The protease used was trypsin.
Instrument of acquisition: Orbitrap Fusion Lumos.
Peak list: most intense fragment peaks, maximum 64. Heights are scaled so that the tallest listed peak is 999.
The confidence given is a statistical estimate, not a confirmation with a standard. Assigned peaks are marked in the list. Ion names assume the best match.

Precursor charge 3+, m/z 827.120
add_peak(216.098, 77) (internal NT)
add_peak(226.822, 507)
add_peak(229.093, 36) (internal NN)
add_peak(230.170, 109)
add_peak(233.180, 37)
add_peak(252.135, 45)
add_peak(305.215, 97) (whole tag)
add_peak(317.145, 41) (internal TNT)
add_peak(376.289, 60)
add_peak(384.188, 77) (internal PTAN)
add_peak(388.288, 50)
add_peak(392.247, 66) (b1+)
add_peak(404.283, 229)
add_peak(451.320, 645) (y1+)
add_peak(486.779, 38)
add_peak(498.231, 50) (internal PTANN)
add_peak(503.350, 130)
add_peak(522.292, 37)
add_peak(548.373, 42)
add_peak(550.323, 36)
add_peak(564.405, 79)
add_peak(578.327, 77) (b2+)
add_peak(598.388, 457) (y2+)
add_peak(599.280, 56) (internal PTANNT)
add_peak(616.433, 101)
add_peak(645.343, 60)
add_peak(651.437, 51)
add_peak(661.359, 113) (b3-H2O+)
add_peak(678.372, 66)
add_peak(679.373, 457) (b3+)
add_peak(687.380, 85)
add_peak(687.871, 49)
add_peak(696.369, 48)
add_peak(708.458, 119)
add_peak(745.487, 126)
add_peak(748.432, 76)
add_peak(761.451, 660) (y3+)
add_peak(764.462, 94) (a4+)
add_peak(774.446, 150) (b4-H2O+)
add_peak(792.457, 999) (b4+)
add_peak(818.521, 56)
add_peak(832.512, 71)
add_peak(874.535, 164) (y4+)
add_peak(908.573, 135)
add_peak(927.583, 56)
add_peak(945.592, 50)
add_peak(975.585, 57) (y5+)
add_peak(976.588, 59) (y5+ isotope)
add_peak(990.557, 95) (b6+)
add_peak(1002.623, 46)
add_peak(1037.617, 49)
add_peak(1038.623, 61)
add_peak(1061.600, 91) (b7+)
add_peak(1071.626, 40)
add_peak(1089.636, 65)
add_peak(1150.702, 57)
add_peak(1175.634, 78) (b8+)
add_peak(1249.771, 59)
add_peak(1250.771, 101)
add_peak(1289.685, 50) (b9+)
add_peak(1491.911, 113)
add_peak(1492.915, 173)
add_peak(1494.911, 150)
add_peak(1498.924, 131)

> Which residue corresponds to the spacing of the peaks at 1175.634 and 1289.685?
The spacing of 114.051 matches asparagine (N), whose residue mass is 114.043.

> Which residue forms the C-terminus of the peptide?
Lysine [K].

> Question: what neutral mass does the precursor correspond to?
Mass (neutral) 2478.338 Da, computed as (m/z − 1.00728) × 3.

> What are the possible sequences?
[+304.2071]-SWTLPTANNTNTIYFK[+304.2071] (confident)
Probably mixed in: [+304.2071]-VVLESLGSIK[+304.2071] (2+, m/z 827.02): b2+ at 503.350 | y2+ at 564.405 | b3+ at 616.433 | y3+ at 651.437 | y4+ at 708.458 | b5+ at 832.512 | y6+ at 908.573 | b6+ at 945.592 | y7+ at 1037.617 | y8+ at 1150.702 | y9+ at 1249.771